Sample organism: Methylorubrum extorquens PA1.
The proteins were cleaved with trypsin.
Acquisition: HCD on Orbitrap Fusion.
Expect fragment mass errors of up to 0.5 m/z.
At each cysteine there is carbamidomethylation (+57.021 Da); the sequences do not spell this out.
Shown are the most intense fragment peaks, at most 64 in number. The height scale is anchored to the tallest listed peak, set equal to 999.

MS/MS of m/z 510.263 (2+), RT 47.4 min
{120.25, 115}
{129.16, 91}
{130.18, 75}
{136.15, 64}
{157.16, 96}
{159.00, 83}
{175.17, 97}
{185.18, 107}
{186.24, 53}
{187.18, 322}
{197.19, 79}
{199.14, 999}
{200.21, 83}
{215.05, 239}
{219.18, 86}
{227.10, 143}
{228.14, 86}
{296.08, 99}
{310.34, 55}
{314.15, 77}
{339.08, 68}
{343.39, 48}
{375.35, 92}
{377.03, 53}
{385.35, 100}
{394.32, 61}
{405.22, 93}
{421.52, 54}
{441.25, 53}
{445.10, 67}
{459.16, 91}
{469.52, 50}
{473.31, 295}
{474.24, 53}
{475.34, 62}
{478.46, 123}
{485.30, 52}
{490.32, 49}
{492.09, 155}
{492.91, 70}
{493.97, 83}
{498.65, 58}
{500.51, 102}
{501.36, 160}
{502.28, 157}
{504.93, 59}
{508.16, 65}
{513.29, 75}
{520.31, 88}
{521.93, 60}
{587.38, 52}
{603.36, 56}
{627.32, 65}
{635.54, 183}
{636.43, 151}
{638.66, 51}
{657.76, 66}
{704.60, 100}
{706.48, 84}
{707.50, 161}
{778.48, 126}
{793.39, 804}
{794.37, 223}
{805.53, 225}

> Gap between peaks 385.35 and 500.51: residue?
The spacing comes out at 115.16. That corresponds to aspartate (D), residue mass 115.03.

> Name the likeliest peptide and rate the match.
* LISADDVMR (very strong)

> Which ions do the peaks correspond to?
y1-H2O (157.16); y1 (175.17); a2 (199.14); b2 (227.10); b3 (314.15); b4 (385.35); y3 (405.22); b5 (500.51); precursor-H2O^2 (501.36); y4 (520.31); a6 (587.38); y5 (635.54); y6 (706.48); y7 (793.39); y7 M+1 (794.37)

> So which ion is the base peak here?
For m/z 199.14, the assignment is a2: the first 2 residues (LI), charge 1+, minus CO.

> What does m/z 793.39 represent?
The annotation at m/z 793.39 is y7, which stands for the last 7 residues (SADDVMR), charge 1+.